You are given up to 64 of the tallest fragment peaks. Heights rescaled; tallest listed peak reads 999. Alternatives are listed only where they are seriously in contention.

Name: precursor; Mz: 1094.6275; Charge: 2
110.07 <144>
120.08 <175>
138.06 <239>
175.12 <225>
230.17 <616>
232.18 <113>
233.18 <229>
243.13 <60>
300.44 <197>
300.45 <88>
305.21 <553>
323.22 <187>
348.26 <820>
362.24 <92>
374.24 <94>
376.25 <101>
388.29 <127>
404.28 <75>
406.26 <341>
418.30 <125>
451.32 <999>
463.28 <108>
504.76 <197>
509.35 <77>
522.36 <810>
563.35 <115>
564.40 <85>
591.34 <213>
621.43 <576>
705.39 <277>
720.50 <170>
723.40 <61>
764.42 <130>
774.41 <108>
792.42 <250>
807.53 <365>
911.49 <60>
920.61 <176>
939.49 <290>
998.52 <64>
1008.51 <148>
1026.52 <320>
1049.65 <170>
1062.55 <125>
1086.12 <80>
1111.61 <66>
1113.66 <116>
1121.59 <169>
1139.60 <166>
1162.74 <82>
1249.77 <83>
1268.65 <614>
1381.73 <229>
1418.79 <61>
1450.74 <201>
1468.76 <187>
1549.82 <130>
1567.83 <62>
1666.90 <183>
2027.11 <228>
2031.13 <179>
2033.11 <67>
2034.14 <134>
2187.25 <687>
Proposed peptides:
1. (+304.21)-TGQNSFSLELSVVAK(+304.21) [near certain]
Mods: a TMTpro tag on the N-terminus and a TMTpro tag on K15
Chemical formula: C85[13C]14H164N20[15N]4O30
Monoisotopic mass: 2187.2396 Da
Precursor error: +0.4 ppm
Matched intensity: 61%
Bonds covered: 14 of 14
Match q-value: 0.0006
Source protein: Myopalladin (MYPN, Q86TC9)
Order not fixed by the main ion series: none
Annotated peaks: 120.08 is Imm-F, 243.13 is internal-LE, 305.21 is tag ion, 406.26 is b1, 451.32 is y1, 463.28 is b2, 522.36 is y2, 563.35 is a3, 591.34 is b3, 621.43 is y3, 705.39 is b4, 720.50 is y4, 764.42 is a5, 774.41 is b5-H2O, 792.42 is b5, 807.53 is y5, 911.49 is a6, 920.61 is y6, 939.49 is b6, 998.52 is a7, 1008.51 is b7-H2O, 1026.52 is b7, 1049.65 is y7, 1086.12 is precursor-NH3^2, 1111.61 is a8, 1121.59 is b8-H2O, 1139.60 is b8, 1162.74 is y8, 1249.77 is y9, 1268.65 is b9, 1381.73 is b10, 1450.74 is b11-H2O, 1468.76 is b11, 1549.82 is b12-H2O, 1567.83 is b12, 1666.90 is b13

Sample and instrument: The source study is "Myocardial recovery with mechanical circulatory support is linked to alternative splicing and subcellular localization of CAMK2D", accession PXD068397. The biological source of the sample is Homo sapiens. Digestion of the proteins employed trypsin. Source instrument: Q Exactive HF-X. Processing: isotope clusters collapsed and converted to charge 1; other peaks left as measured.